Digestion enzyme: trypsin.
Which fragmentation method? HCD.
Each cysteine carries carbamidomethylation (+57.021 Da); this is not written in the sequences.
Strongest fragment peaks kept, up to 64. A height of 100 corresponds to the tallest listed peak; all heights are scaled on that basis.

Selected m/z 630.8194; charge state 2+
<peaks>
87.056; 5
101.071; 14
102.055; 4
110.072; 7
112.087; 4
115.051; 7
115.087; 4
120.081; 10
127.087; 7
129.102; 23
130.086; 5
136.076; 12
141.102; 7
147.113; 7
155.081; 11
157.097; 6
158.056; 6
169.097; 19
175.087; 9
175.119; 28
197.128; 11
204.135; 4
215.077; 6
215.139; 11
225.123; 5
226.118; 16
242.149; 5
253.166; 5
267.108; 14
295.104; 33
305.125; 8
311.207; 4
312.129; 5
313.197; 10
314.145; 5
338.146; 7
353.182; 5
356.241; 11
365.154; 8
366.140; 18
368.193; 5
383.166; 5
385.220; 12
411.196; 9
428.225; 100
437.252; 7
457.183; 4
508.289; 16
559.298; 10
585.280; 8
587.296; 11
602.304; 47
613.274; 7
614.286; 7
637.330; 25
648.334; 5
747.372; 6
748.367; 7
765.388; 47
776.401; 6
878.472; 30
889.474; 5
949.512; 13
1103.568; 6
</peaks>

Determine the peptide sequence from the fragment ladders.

The precursor has m/z 630.8194 and charge 2+, which gives a neutral mass of 1259.624 Da.

y ladder from the C-terminus, baseline water + proton = 19.018:
y1 175.119: +156.101 = R
y3 437.252: +262.133 = a gap that fits V + Y (order open)
y4 508.289: +71.037 = A
y5 637.330: +129.041 = E
y6 765.388: +128.058 = Q
y7 878.472: +113.084 = L/I
y8 949.512: +71.040 = A
y10 1103.568: +154.056 = a gap that fits G + P (order open)
What remains between the final y ion and the whole peptide (MH+)? 157.06 = N with the terminal +43.01

b series from the N-terminal end, starting value H+ (1.007):
b1 158.056: +157.049 = N with the terminal +43.01
b2 215.077: +57.021 = G
b3 312.129: +97.052 = P
b4 383.166: +71.037 = A

What the steps support is (+43.01)-NGPALQEA(262.133 Da)R; they leave the rest open. Mass does not tell L from I, so L stands for either.

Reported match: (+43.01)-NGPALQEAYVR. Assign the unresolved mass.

YV weighs 262.132, for the gap of 262.133.
Peptide mass: 1259.626 Da (calculated).

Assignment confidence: almost certain
Peak identities:
y1: 175.119
y3: 437.252
y4: 508.289
y5: 637.330
y6: 765.388
y7: 878.472
y8: 949.512
y10: 1103.568
b1: 158.056
b2: 215.077
b3: 312.129
b4: 383.166
y6-H2O: 747.372
y6-NH3: 748.367
b3-NH3: 295.104
b4-H2O: 365.154
b4-NH3: 366.140
internal-GPA: 226.118
N immonium: 87.056
Q immonium: 101.071
E immonium: 102.055
R-NH3 immonium: 112.087
Y immonium: 136.076